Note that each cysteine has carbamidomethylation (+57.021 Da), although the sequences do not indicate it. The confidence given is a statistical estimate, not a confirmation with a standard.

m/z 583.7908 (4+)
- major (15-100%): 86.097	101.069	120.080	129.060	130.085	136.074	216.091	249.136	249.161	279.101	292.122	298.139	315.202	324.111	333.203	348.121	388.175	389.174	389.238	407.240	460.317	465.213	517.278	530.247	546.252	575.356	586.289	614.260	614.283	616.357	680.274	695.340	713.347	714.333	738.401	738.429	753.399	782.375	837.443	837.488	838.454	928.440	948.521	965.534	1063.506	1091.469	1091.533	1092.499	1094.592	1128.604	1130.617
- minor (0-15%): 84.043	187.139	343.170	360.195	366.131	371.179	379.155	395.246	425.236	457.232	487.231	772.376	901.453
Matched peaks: y4 460.317; y6 +YD 738.401; y7 +V 837.488; y8 +Q 965.534; y9 +Y 1128.604; b3 +CRA 388.175; b5 +PE 614.260; b6 +V 713.347; b8 +SQ 928.440; b9++ +Y 546.252; y1-NH3 130.085; y8-NH3 948.521; b6-H2O 695.340; b7-H2O 782.375; int YDS-H2O 348.121; int YDS 366.131; immonium L/I 86.097; immonium Y 136.074
Proposed sequence: CRAPEVSQYIYQVYDSILK - 0.90
Mods: only the fixed ones; Formula: C105H162N26O32S; Calculated monoisotopic mass: 2331.1569 Da; Share of listed intensity explained: 40%; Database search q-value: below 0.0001; Organism: Homo sapiens; Observed mass: 2331.134 Da; Residues whose order the peaks leave open: C1-A3, P4-E5, S7-Q8, Y14-D15, S16-K19

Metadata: The sample is from Homo sapiens. Experimental condition: material: induced pluripotent stem cells; strain: 32R1-P32. The proteins were cleaved with trypsin. Tandem mass spectra were obtained on TripleTOF 5600.